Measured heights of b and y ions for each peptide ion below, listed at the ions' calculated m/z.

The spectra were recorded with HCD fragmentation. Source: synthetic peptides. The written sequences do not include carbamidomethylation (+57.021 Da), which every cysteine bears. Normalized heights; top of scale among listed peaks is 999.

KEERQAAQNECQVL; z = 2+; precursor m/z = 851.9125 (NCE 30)
736.831 (999) = b(12)^2
786.365 (959) = b(13)^2
672.802 (280) = b(11)^2
941.480 (180) = b(8)
813.421 (160) = b(7)
1184.565 (150) = b(10)
592.786 (130) = b(10)^2
742.384 (120) = b(6)
1055.523 (90) = b(9)
231.170 (60) = y(2)
519.260 (60) = y(4)
1344.596 (50) = b(11)
132.102 (40) = y(1)
359.229 (40) = y(3)
543.289 (40) = b(4)
671.347 (40) = b(5)
528.265 (30) = b(9)^2
258.145 (20) = b(2)
387.187 (20) = b(3)
890.404 (20) = y(7)
762.345 (10) = y(6)
961.441 (10) = y(8)
1445.680 (10) = y(12)
1472.655 (10) = b(12)

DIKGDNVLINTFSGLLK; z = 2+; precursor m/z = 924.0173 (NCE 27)
809.962 (999) = y(15)^2
1105.662 (509) = y(10)
866.504 (500) = y(16)^2
879.493 (430) = y(8)
1490.821 (430) = y(14)
992.578 (310) = y(9)
742.373 (170) = b(7)
968.541 (170) = b(9)
529.262 (160) = b(5)
1318.773 (140) = y(12)
260.197 (130) = y(2)
855.457 (120) = b(8)
517.334 (110) = y(5)
147.113 (100) = y(1)
765.451 (100) = y(7)
1204.730 (100) = y(11)
664.403 (80) = y(6)
414.235 (70) = b(4)
430.302 (70) = y(4)
1433.800 (70) = y(13)
643.305 (60) = b(6)
1587.838 (50) = b(15)
357.213 (40) = b(3)
794.422 (40) = b(15)^2
1474.754 (40) = b(14)
229.118 (30) = b(2)
373.281 (30) = y(3)
737.880 (30) = b(14)^2
1082.584 (30) = b(10)
1618.916 (30) = y(15)
592.320 (20) = b(11)^2
850.965 (20) = b(16)^2
1183.632 (20) = b(11)
1330.700 (20) = b(12)
1417.732 (20) = b(13)

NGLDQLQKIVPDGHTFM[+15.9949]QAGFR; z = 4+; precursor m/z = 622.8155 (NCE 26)
690.312 (999) = y(12)^2
773.063 (500) = y(20)^3
735.369 (270) = y(19)^3
792.071 (270) = y(21)^3
172.072 (200) = b(2)
578.305 (160) = y(5)
379.209 (130) = y(3)
450.246 (110) = y(4)
584.272 (110) = y(10)^2
739.846 (100) = y(13)^2
460.544 (90) = y(12)^3
725.340 (90) = y(6)
322.187 (80) = y(2)
654.340 (70) = y(17)^3
872.408 (70) = y(7)
505.785 (60) = b(9)^2
973.456 (60) = y(8)
1020.004 (60) = b(18)^2
285.156 (50) = b(3)
555.319 (50) = b(10)^2
897.479 (50) = b(8)
955.975 (50) = b(17)^2
1010.563 (50) = b(9)
641.785 (40) = y(11)^2
680.339 (40) = b(18)^3
697.026 (40) = y(18)^3
769.384 (40) = b(7)
796.388 (40) = y(14)^2
924.465 (40) = y(16)^2
449.243 (30) = b(8)^2
588.641 (30) = b(16)^3
225.627 (20) = y(4)^2
289.656 (20) = y(5)^2
363.174 (20) = y(6)^2
505.935 (20) = b(14)^3
573.959 (20) = y(15)^3
772.048 (20) = b(21)^3
808.923 (20) = b(15)^2
860.435 (20) = y(15)^2
981.007 (20) = y(17)^2
175.119 (10) = y(1)
493.566 (10) = y(13)^3
555.761 (10) = y(9)^2
1109.631 (10) = b(10)

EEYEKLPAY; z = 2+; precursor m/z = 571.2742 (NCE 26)
182.081 (999) = y(1)
350.171 (789) = y(3)
883.456 (440) = y(7)
591.350 (360) = y(5)
259.092 (340) = b(2)
720.393 (310) = y(6)
442.232 (270) = y(7)^2
792.377 (190) = b(6)
253.118 (180) = y(2)
960.467 (170) = b(8)
463.255 (150) = y(4)
422.156 (30) = b(3)
551.198 (30) = b(4)
679.293 (30) = b(5)
445.219 (20) = b(7)^2
480.737 (20) = b(8)^2
889.430 (20) = b(7)
1012.499 (20) = y(8)

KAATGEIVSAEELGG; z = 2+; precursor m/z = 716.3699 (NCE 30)
1186.595 (999) = b(12)
770.441 (659) = b(8)
246.145 (440) = y(3)
1057.552 (410) = b(11)
928.510 (340) = b(10)
529.280 (310) = b(11)^2
671.372 (310) = b(7)
857.473 (230) = b(9)
133.061 (180) = y(2)
558.288 (180) = b(6)
593.801 (180) = b(12)^2
429.246 (90) = b(5)
464.759 (90) = b(10)^2
271.176 (60) = b(3)
375.187 (60) = y(4)
372.224 (50) = b(4)
385.724 (50) = b(8)^2
504.230 (30) = y(5)
200.139 (20) = b(2)
662.299 (20) = y(7)
761.368 (20) = y(8)
1299.679 (20) = b(13)
575.267 (10) = y(6)
678.854 (10) = b(14)^2

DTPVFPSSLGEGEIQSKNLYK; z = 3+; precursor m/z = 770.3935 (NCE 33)
875.455 (999) = y(16)^2
948.989 (490) = y(17)^2
1365.701 (320) = y(12)
752.430 (250) = y(6)
1179.637 (240) = y(10)
880.489 (230) = y(7)
310.176 (200) = y(2)
217.082 (180) = b(2)
783.412 (180) = y(14)^2
147.113 (170) = y(1)
826.928 (140) = y(15)^2
993.573 (140) = y(8)
537.303 (130) = y(4)
683.354 (130) = y(12)^2
413.203 (120) = b(4)
314.135 (110) = b(3)
739.896 (110) = y(13)^2
590.322 (80) = y(10)^2
665.398 (80) = y(5)
1308.679 (80) = y(11)
1652.849 (80) = y(15)
423.260 (60) = y(3)
1047.049 (50) = y(19)^2
497.290 (40) = y(8)^2
1122.615 (40) = y(9)
1478.785 (40) = y(13)
1565.817 (30) = y(14)

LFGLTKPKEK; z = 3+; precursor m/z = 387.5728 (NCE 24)
450.779 (999) = y(8)^2
524.313 (769) = y(9)^2
501.303 (100) = y(4)
261.160 (80) = b(2)
730.446 (70) = y(6)
365.727 (50) = y(6)^2
422.269 (40) = y(7)^2
147.113 (30) = y(1)
629.398 (30) = y(5)
318.181 (20) = b(3)
251.155 (10) = y(4)^2